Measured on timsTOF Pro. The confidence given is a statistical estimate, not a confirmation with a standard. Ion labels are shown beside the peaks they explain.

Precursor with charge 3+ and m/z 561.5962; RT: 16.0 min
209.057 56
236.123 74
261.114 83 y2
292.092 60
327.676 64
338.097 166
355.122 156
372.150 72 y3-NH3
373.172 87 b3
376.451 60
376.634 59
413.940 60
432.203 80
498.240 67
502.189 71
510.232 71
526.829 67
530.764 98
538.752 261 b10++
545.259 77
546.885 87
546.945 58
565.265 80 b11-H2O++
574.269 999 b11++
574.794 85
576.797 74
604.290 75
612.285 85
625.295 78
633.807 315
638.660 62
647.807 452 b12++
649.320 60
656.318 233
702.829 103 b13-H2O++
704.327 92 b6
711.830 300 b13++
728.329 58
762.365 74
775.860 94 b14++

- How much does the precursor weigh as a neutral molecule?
  The calculation (m/z − 1.00728) × 3 returns 1681.767 Da.

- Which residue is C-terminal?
  N, that is, asparagine.

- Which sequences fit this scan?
  1. DKEPPHGTVDAFQQN - 99%

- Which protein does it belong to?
  Seed biotin-containing protein SBP65 (LOC101504303, A0A1S2XET4, Cicer arietinum), residues 40 to 54.